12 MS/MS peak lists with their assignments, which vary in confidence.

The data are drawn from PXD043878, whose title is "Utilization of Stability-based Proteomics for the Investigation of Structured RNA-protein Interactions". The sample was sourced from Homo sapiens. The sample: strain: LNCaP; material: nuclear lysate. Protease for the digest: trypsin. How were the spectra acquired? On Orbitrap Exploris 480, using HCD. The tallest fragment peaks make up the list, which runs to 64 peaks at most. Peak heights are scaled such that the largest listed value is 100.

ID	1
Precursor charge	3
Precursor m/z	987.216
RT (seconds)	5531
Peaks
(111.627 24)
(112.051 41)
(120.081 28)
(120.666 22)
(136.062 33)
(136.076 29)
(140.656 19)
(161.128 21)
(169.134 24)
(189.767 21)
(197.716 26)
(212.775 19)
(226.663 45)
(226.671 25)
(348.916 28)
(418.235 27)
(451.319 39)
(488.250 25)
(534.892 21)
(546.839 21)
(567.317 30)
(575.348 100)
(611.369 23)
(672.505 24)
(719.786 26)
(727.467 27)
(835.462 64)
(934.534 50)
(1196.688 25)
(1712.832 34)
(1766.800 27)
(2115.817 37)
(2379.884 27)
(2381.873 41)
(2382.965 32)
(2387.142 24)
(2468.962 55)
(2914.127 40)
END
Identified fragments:
451.319  y1
727.467  y3
575.348  b4
835.462  b6
934.534  b7
488.250  int PYVQ
120.081  Imm-F
136.076  Imm-Y
Top candidate: [TMTpro]-AGAAPYVQAFDSLLAGPVAEYLK[TMTpro] 0.60

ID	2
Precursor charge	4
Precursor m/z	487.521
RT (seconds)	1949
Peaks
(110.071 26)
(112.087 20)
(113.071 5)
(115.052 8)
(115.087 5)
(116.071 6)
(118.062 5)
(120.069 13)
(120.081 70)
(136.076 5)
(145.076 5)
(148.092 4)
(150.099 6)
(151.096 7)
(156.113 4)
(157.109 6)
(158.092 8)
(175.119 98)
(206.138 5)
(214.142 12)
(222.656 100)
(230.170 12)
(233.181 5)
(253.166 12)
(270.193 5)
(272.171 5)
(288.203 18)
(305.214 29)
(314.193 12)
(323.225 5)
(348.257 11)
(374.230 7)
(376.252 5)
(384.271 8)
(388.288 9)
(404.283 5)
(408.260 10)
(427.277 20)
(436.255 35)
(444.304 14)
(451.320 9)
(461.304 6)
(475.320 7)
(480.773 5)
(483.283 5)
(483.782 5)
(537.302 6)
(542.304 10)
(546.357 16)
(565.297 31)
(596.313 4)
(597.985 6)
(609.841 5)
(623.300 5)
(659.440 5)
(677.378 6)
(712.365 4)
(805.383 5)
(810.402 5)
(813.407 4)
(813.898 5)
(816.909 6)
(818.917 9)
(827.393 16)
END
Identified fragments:
175.119  y1
444.304  y3
222.656  y3(2+)
374.230  y6(3+)
436.255  b1
565.297  b2
712.365  b3
827.393  b4
157.109  y1-H2O
158.092  y1-NH3
314.193  y2-NH3
427.277  y3-NH3
214.142  y3-NH3(2+)
542.304  y4-NH3
609.841  y7-NH3(2+)
408.260  a1
537.302  a2
270.193  int LR
677.378  int DEK[TMTpro]
112.087  Imm-R-NH3
120.081  Imm-F
305.214  intact tag
Top candidate: [TMTpro]-MEFDEK[TMTpro]DLRR 0.99
Backbone bonds with an ion: 6 of 9
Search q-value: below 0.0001
Order not fixed by the main ion series: E5-D7, L8-R9

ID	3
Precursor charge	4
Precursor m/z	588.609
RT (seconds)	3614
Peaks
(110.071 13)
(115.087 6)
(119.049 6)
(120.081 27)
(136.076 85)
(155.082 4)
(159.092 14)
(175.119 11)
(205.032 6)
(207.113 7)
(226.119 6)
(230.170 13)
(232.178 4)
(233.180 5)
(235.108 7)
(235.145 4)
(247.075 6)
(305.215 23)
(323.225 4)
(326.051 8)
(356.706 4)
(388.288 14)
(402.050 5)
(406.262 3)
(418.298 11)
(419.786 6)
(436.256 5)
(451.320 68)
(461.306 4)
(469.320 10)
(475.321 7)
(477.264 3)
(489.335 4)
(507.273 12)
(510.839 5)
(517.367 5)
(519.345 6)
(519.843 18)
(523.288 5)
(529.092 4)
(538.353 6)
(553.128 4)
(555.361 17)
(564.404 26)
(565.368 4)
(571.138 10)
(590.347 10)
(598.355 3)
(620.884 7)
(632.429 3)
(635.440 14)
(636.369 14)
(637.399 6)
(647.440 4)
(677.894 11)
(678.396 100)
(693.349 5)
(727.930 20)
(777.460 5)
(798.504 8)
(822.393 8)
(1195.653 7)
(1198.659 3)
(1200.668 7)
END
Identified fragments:
451.320  y1
564.404  y2
635.440  y3
798.504  y4
419.786  b2(2+)
469.320  b3(2+)
519.843  b4(2+)
555.361  b5(2+)
620.884  b6(2+)
678.396  b7(2+)
727.930  b8(2+)
777.460  b9(2+)
510.839  b4-H2O(2+)
207.113  int YA-CO
235.108  int YA
247.075  int MD
136.076  Imm-Y
305.215  intact tag
Top candidate: [TMTpro]-K[TMTpro]TVTAMDVVYALK[TMTpro] 0.99
Backbone bonds with an ion: 11 of 12
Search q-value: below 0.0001
Order not fixed by the main ion series: K1-T2

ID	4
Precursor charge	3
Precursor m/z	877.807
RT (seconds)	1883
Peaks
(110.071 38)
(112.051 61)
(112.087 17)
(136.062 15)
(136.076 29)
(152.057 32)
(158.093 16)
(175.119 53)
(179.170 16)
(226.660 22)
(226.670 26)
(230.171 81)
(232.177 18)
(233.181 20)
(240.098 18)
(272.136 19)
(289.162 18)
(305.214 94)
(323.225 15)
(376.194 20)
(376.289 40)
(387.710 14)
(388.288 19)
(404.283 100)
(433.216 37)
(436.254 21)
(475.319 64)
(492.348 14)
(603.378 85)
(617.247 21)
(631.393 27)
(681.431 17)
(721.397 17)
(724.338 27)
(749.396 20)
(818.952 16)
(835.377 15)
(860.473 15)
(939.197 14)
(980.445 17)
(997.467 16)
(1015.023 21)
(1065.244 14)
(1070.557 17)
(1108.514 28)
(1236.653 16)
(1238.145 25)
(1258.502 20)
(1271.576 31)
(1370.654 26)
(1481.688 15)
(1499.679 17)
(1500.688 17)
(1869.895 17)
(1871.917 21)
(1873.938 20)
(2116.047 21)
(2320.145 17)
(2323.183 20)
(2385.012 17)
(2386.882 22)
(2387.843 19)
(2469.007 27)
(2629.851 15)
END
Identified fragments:
175.119  y1
289.162  y3
376.194  y4
433.216  y5
724.338  y7
980.445  y9
1108.514  y10
1271.576  y11
1370.654  y12
1499.679  y13
1015.023  y15(2+)
404.283  b1
475.319  b2
603.378  b3
631.393  b6(2+)
158.093  y1-NH3
272.136  y3-NH3
835.377  y8-NH3
1481.688  y13-H2O
376.289  a1
112.087  Imm-R-NH3
136.076  Imm-Y
305.214  intact tag
1500.688  y13+i
Top candidate: [TMTpro]-VAQPK[TMTpro]EVYQQQQYGSGGR 0.99
Backbone bonds with an ion: 13 of 17
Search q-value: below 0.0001
Order not fixed by the main ion series: P4-K5, Q12-Y13

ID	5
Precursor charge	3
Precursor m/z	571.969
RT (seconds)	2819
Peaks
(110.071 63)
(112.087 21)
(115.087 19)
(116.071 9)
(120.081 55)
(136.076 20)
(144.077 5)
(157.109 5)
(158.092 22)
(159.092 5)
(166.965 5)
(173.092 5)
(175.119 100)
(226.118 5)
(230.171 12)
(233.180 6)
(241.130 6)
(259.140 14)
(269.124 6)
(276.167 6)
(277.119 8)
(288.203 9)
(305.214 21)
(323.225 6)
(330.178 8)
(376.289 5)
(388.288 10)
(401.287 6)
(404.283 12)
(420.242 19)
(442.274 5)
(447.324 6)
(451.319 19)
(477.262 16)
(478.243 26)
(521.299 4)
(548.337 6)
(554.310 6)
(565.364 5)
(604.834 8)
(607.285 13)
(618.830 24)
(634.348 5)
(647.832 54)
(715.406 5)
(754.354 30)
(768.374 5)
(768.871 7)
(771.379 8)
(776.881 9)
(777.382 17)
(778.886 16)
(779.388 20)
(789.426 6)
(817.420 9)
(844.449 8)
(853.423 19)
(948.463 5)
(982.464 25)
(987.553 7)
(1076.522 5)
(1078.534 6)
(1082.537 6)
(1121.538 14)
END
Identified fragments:
175.119  y1
276.167  y2
478.243  y4
607.285  y5
754.354  y6
853.423  y7
982.464  y8
647.832  y11(2+)
420.242  b1
477.262  b2
554.310  b7(2+)
618.830  b8(2+)
157.109  y1-H2O
158.092  y1-NH3
259.140  y2-NH3
330.178  y3-NH3
1121.538  y9-NH3
715.406  b4-NH3
844.449  b5-NH3
548.337  a3
173.092  int AT
277.119  int FE
112.087  Imm-R-NH3
120.081  Imm-F
305.214  intact tag
Top candidate: [TMTpro]-DGVREVFEMATR 0.99
Backbone bonds with an ion: 9 of 11
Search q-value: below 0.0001
Order not fixed by the main ion series: V3-R4, M9-A10

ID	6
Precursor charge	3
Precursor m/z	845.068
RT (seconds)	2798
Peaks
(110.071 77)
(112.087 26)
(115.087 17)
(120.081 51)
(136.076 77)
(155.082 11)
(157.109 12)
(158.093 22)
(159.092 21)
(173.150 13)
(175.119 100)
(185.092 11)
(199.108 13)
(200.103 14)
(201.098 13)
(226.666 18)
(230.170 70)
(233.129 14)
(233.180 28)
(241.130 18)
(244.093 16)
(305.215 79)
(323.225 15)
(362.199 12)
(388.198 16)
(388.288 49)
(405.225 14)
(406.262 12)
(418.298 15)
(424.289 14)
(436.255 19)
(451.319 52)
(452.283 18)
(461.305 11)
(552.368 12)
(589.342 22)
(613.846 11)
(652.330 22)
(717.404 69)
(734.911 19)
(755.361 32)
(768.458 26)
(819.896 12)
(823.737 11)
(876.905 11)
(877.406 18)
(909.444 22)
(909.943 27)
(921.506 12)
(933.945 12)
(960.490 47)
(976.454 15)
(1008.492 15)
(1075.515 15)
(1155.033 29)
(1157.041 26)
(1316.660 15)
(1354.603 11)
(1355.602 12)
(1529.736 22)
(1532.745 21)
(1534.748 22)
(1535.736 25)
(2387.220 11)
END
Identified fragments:
175.119  y1
436.255  b1
652.330  b3
755.361  b10(2+)
876.905  b12(2+)
976.454  b14(2+)
157.109  y1-H2O
158.093  y1-NH3
405.225  y3-CH4SO
717.404  y6-CH4SO
960.490  y8-CH4SO
1075.515  y9-CH4SO
1316.660  y11-CH4SO
823.737  prec-CH4SO(3+)
112.087  Imm-R-NH3
120.081  Imm-F
305.215  intact tag
877.406  b12(2+)+i
Top candidate: [TMTpro]-MTDTERDQIDQDAQIFM[Oxidation]R 0.90
Backbone bonds with an ion: 6 of 17
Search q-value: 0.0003
Order not fixed by the main ion series: T2-D3, T4-D10, Q11-D12, A13-Q14, I15-M17

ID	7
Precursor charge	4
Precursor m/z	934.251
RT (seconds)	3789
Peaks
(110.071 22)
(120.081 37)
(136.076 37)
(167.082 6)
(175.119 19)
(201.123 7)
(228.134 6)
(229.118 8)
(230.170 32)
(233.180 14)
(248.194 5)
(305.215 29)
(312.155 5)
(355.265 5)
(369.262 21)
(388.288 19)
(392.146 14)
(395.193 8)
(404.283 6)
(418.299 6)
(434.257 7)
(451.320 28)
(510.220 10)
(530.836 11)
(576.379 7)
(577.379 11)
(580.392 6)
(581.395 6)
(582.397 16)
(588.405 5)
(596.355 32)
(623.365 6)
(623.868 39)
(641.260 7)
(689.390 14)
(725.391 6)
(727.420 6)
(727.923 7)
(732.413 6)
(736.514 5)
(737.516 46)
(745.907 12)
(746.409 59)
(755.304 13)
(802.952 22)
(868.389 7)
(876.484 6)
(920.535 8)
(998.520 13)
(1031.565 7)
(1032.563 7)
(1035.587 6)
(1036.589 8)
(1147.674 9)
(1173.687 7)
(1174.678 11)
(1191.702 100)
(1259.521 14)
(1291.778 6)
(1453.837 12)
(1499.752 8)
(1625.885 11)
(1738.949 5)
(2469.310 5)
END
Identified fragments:
175.119  y1
1191.702  y8
596.355  y8(2+)
1453.837  y10
727.420  y10(2+)
1625.885  y12
737.516  b1
369.262  b1(2+)
530.836  b4(2+)
623.868  b6(2+)
689.390  b7(2+)
746.409  b8(2+)
802.952  b9(2+)
876.484  b10(2+)
998.520  b12(2+)
1173.687  y8-H2O
1174.678  y8-NH3
201.123  int DI-CO
228.134  int NI
229.118  int DI
392.146  int FED
395.193  int PPEA
510.220  int PPEAD
641.260  int PPEADM
920.535  int PSTTK[TMTpro]T
120.081  Imm-F
136.076  Imm-Y
305.215  intact tag
727.923  y10(2+)+i
Top candidate: [TMTpro]-K[TMTpro]PPEADMNIFEDIGDYVPSTTK[TMTpro]TPR 0.99
Backbone bonds with an ion: 12 of 24
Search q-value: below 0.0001
Order not fixed by the main ion series: P2-E4, A5-D6, E11-D12, G14-D15, Y16-V17, P18-P24

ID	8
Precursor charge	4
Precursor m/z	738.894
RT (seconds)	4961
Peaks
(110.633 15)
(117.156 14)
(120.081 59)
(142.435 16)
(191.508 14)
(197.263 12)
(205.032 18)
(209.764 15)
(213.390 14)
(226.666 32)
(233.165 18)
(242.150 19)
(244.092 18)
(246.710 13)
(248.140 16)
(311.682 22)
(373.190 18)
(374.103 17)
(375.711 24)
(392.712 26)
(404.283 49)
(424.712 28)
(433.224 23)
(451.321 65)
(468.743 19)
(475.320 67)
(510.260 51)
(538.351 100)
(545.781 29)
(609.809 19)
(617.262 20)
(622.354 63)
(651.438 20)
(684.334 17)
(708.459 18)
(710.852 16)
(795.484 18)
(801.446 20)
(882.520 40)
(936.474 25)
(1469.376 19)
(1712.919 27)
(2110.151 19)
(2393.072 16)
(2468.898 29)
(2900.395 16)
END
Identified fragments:
451.321  y1
538.351  y2
651.438  y3
708.459  y4
795.484  y5
882.520  y6
404.283  b1
475.320  b2
622.354  b3
936.474  b6
801.446  b5-CH4SO
242.150  int LQ
244.092  int QD
373.190  int MLQ
120.081  Imm-F
Top candidate: [TMTpro]-VAM[Oxidation]QDATAQMAMLQFISSGLSK[TMTpro] 0.90
Backbone bonds with an ion: 10 of 21
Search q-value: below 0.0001
Order not fixed by the main ion series: Q4-A6, T7-I16

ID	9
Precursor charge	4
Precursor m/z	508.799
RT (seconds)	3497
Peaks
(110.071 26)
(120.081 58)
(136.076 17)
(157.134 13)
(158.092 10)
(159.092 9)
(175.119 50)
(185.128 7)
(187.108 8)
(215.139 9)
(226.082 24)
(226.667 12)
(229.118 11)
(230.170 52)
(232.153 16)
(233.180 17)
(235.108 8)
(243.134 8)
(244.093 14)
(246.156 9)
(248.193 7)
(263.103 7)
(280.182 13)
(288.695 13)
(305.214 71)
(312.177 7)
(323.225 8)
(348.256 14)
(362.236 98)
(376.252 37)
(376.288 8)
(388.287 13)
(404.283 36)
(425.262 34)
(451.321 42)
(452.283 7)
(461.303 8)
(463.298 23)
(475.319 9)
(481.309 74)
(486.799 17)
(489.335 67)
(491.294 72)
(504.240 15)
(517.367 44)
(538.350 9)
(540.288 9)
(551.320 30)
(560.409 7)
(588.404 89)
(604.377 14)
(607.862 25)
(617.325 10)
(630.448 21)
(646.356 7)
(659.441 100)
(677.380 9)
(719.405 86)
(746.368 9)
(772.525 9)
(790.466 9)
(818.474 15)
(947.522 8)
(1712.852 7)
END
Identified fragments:
175.119  y1
312.177  y2
425.262  y3
540.288  y4
486.799  y5(2+)
551.320  y6(2+)
607.862  y7(2+)
491.294  b1
604.377  b2
719.405  b3
818.474  b4
158.092  y1-NH3
463.298  a1
677.380  int EK[TMTpro]D
790.466  int IEK[TMTpro]D
110.071  Imm-H
159.092  Imm-W
305.214  intact tag
Top candidate: [TMTpro]-WLDVIEK[TMTpro]DLHR 0.99
Backbone bonds with an ion: 10 of 10
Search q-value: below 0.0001
Order not fixed by the main ion series: none

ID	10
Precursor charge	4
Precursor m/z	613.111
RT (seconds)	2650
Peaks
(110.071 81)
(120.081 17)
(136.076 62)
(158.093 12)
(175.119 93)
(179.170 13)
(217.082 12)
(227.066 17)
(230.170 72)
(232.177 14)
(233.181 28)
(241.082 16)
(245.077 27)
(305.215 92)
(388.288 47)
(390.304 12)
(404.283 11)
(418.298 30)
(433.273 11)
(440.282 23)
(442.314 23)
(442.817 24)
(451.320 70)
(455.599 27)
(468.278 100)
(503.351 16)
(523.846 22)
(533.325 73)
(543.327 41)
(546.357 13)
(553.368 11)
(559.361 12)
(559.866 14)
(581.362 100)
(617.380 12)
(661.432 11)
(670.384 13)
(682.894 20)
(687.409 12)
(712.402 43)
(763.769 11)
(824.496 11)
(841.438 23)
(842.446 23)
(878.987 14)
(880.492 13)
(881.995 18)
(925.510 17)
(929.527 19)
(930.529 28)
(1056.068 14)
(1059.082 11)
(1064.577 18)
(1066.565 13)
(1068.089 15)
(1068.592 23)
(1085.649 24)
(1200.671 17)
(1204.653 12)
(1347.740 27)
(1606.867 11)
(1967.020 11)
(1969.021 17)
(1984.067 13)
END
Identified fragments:
175.119  y1
1085.649  y6
543.327  y6(2+)
1200.671  y7
1347.740  y8
418.298  b1
533.325  b2
670.384  b3
682.894  b6(2+)
455.599  b6(3+)
158.093  y1-NH3
661.432  y3-NH3
824.496  y4-NH3
390.304  a1
110.071  Imm-H
120.081  Imm-F
136.076  Imm-Y
305.215  intact tag
Top candidate: [TMTpro]-LDHK[TMTpro]FDLMYAK[TMTpro]R 0.99
Backbone bonds with an ion: 7 of 11
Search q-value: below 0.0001
Order not fixed by the main ion series: L7-K11

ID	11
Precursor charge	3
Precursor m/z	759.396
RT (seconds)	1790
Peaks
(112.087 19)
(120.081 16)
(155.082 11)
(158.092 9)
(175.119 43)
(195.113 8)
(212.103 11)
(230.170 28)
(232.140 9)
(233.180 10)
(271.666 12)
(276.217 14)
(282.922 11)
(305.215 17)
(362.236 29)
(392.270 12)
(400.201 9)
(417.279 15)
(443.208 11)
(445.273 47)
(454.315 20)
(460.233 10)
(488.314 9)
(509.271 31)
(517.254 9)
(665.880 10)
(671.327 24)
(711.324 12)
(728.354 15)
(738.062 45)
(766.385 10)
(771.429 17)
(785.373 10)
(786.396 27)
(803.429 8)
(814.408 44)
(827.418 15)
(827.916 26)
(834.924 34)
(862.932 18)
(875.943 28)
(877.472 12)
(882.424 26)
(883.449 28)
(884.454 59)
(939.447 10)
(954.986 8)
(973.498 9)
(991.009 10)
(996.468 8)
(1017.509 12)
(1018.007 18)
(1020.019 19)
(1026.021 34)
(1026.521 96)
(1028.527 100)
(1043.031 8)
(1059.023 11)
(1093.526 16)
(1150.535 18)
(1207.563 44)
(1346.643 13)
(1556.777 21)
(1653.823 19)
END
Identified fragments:
175.119  y1
232.140  y2
460.233  y4
517.254  y5
671.327  y7
728.354  y8
785.373  y9
882.424  y10
939.447  y11
996.468  y12
1093.526  y13
1150.535  y14
1207.563  y15
884.454  y20(2+)
362.236  b1
509.271  b2
803.429  b15(2+)
158.092  y1-NH3
443.208  y4-NH3
711.324  y8-NH3
1346.643  y16-NH3
1556.777  y18-NH3
1653.823  y19-NH3
827.418  y19-NH3(2+)
875.943  y20-NH3(2+)
445.273  b2-CH4SO
738.062  prec-CH4SO(3+)
212.103  int GGP
112.087  Imm-R-NH3
305.215  intact tag
827.916  y19-NH3(2+)+i
Top candidate: [TMTpro]-GM[Oxidation]PPPLRGGPGGPGGPGGPMGR 0.99
Backbone bonds with an ion: 15 of 21
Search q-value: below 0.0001
Order not fixed by the main ion series: P3-R7, P16-G17, P19-M20

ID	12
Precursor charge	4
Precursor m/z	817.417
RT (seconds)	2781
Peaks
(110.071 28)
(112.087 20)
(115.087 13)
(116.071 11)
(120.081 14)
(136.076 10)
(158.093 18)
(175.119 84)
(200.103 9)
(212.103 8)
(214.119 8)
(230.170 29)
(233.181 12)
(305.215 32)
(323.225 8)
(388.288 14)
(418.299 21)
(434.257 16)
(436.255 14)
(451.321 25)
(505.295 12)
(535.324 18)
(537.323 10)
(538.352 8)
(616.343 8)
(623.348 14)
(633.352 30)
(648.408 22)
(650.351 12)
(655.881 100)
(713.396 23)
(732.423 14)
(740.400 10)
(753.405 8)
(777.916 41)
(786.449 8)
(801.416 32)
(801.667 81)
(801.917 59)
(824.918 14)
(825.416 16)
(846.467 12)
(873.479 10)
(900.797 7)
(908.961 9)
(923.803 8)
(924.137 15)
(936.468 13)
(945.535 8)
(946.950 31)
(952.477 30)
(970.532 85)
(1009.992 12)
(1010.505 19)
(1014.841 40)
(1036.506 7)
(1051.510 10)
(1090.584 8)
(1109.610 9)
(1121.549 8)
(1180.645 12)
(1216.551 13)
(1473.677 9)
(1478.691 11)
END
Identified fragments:
175.119  y1
616.343  y5
786.449  y7
873.479  y8
970.532  y9
655.881  y12(2+)
713.396  y13(2+)
777.916  y14(2+)
908.961  y16(2+)
952.477  y17(2+)
1009.992  y18(2+)
434.257  b1
505.295  b2
633.352  b3
732.423  b4
846.467  b5
945.535  b6
158.093  y1-NH3
1109.610  y10-NH3
1180.645  y11-NH3
801.416  prec-CH4SO(4+)
200.103  int AQ
214.119  int VN
112.087  Imm-R-NH3
120.081  Imm-F
305.215  intact tag
801.667  prec-CH4SO(4+)+i
801.917  prec-CH4SO(4+)+2i
Top candidate: [TMTpro]-EAQVNVRM[Oxidation]DSFDEDLARPSGLLAQER 0.99
Backbone bonds with an ion: 17 of 25
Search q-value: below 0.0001
Order not fixed by the main ion series: R7-M8, F11-D12, L15-R17, G20-L21, L22-E25